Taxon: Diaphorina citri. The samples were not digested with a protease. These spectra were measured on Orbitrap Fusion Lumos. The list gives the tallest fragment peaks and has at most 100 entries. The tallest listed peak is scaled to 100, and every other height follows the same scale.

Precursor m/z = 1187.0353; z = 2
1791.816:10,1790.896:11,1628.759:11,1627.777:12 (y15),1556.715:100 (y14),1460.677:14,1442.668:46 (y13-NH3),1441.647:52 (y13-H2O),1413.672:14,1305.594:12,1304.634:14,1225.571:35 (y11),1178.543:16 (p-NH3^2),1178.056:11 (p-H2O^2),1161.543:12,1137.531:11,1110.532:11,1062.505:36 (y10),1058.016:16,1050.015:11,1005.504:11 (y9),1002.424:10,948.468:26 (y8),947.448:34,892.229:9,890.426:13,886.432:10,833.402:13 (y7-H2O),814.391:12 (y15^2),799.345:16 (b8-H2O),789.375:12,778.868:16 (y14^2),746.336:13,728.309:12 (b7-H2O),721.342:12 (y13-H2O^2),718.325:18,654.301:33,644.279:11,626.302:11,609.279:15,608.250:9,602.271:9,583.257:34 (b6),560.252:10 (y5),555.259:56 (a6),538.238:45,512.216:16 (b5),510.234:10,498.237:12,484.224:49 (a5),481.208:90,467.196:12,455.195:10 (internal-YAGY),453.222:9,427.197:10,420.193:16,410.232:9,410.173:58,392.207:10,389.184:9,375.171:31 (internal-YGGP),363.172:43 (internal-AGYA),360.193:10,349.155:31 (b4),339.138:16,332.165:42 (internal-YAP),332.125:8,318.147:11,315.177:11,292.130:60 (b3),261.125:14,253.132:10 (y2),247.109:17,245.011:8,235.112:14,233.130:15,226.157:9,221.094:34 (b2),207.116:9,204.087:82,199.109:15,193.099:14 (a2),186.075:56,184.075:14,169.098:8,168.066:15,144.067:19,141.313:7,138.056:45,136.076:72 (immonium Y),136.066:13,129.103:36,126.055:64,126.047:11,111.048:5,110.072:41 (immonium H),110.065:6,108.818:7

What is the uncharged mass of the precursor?
First m/z − 1.00728, then × 2: 2372.056 Da.

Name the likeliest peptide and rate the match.
GYAGYAYAPYAYGGPKYYGSHP - 99%